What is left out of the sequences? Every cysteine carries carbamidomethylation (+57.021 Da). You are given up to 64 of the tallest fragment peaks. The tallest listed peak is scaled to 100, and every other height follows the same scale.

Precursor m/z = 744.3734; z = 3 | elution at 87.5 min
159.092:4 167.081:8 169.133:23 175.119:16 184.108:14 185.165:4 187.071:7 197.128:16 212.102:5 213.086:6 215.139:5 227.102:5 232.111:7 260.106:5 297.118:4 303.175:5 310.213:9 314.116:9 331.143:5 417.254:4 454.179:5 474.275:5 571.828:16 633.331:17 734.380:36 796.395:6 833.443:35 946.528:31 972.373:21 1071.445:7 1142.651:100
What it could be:
1. QMAGTEGEGEVPVLVTSENRK, 90%
PTMs: none
Monoisotopic mass: 2230.0900 Da
Matched intensity: 79%
Bond coverage: 8 of 20
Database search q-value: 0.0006
Protein: Ankyrin-2 (Ank2, Q8C8R3)
Location: 2598-2618
Precursor neutral mass: 2230.098 Da
Fragment matches: y3 = 417.25 | y5 = 633.33 | y6 = 734.38 | y7 = 833.44 | y8 = 946.53 | y10 = 1142.65 | y10(2+) = 571.83 | b2 = 260.11 | b3 = 331.14 | b3-NH3 = 314.12 | b10-H2O = 972.37 | b11-H2O = 1071.45 | a2 = 232.11 | int(VP-CO) = 169.13 | int(EG) = 187.07 | int(VP) = 197.13 | int(PVL) = 310.21

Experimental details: Biological source: Mus musculus. The sample: material: whole brain lysate immunoprecipitate; treatment: anti-Gαo IP, GTPγS; dose: 100 µM nucleotide; extract: gel plug in-gel tryptic digest. Peptides were produced with trypsin as the protease. For these measurements the instrument was Q Exactive Plus.